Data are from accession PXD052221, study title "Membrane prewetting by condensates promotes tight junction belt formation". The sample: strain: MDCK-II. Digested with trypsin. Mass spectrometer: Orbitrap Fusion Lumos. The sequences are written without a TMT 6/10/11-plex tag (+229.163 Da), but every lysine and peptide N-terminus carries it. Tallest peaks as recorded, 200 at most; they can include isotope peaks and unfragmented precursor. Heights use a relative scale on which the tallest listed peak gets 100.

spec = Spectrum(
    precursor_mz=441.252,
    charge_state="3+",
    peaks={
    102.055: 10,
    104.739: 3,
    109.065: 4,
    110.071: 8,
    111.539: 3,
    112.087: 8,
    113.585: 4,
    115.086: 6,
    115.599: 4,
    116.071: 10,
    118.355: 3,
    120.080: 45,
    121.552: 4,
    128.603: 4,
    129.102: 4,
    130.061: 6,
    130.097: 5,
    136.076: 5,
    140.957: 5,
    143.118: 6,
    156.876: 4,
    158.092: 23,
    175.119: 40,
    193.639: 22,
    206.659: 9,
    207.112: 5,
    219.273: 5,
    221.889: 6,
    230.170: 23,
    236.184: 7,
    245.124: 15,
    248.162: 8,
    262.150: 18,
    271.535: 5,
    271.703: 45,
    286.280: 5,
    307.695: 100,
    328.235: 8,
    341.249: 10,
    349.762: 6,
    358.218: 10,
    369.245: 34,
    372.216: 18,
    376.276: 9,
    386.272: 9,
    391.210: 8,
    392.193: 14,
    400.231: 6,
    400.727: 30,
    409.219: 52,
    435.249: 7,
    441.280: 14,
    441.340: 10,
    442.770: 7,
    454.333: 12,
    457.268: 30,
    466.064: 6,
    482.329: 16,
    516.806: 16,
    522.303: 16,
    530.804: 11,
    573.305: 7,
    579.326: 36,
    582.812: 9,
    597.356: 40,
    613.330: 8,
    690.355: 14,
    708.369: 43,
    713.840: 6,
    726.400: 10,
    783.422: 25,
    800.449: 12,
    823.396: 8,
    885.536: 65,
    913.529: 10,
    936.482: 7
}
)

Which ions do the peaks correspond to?
immonium E at 102.055, immonium R-NH3 at 112.087, immonium F at 120.080, y1-NH3 at 158.092, y1 at 175.119, b1(2+) at 193.639, intact tag at 230.170, y2-NH3 at 245.124, y2 at 262.150, b3(2+) at 307.695, b4(2+) at 372.216, b1 at 386.272, y3-H2O at 391.210, y3-NH3 at 392.193, b5(2+) at 400.727, y3 at 409.219, p-H2O(3+) at 435.249, b6(2+) at 457.268, b2-NH3 at 482.329, y4 at 522.303, b7(2+) at 530.804, y5 at 579.326, b3-NH3 at 597.356, y6-H2O at 690.355, y6 at 708.369, b4-NH3 at 726.400, b5-NH3 at 783.422, b5 at 800.449, y7 at 823.396, a6 at 885.536, b6 at 913.529, y8 at 936.482

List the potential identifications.
- RLDEGLFSR: high

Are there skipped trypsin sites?
1 missed: after R1.

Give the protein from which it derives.
Vasorin (VASN, A0A8C0RCN8), residues 205 to 213.